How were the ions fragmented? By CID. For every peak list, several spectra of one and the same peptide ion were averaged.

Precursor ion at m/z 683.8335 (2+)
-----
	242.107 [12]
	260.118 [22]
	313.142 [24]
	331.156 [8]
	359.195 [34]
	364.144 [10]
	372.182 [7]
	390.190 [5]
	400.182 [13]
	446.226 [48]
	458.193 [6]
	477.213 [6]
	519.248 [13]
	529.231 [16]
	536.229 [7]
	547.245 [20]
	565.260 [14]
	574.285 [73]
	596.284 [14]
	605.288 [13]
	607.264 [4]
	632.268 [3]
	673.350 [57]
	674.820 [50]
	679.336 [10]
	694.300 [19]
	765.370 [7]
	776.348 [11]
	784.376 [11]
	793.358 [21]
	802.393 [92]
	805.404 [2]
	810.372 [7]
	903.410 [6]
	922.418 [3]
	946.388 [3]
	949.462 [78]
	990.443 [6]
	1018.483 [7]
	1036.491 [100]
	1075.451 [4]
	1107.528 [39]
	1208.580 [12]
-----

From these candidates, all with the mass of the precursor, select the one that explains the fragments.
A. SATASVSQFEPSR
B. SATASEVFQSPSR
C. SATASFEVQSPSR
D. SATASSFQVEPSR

Best fit: C
Series b and y, matched ions: 7 for A, 11 for B, 14 for C and 7 for D.

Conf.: 99%
Ion assignments: {"y9+": 1036.49, "y7+": 802.39, "y8+": 949.46, "y5+": 574.29, "y6+": 673.35, "p-H2O++": 674.82, "y4+": 446.23, "y10+": 1107.53, "y3+": 359.20, "b4-H2O+": 313.14, "b3+": 260.12, "b8+": 793.36, "b6-H2O+": 547.25, "b7+": 694.30, "y11-NH3++": 596.28, "b6+": 565.26, "b5-H2O+": 400.18, "b3-H2O+": 242.11, "y11+": 1208.58, "y7-H2O+": 784.38, "int. SFE": 364.14, "b4+": 331.16, "y9-H2O+": 1018.48, "a8+": 765.37, "b9-H2O+": 903.41, "b10-H2O+": 990.44}